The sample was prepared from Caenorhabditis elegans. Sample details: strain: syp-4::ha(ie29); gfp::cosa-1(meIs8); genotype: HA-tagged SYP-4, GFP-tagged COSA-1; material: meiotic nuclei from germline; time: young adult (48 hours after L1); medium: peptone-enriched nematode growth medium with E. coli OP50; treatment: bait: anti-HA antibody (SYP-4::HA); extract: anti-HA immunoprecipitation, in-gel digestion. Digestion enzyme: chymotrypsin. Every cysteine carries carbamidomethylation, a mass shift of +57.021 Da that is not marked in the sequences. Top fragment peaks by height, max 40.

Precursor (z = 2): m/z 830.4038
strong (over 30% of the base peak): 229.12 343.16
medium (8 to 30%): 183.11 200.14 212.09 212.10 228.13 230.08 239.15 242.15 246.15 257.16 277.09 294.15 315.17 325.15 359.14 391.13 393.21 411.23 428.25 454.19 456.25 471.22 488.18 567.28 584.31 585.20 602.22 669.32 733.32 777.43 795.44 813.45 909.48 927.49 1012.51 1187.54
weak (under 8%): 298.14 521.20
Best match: IDNLQKTNPNM(ox)ENL [confident]
Elemental formula: C68H114N20O26S | Error: -0.2 ppm | Matched intensity: 80% | Bond coverage: 7 of 13 | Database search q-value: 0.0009
Fragment ions: 212.10 = internal NP, 228.13 = y2-H2O, 229.12 = b2, 230.08 = internal DN, 242.15 = internal LQ, 246.15 = y2, 257.16 = internal QK, 277.09 = internal M(ox)E, 315.17 = a3, 325.15 = b3-H2O, 343.16 = b3, 359.14 = internal PNM(ox), 391.13 = internal NM(ox)E, 428.25 = a4, 456.25 = b4, 471.22 = internal DNLQ, 488.18 = internal PNM(ox)E, 567.28 = b5-NH3, 584.31 = b5, 602.22 = internal PNM(ox)EN, 669.32 = y6-CH4SO, 733.32 = y6, 795.44 = b7-H2O, 813.45 = b7, 909.48 = b8-H2O, 927.49 = b8, 1012.51 = y9-CH4SO, 1187.54 = y10-NH3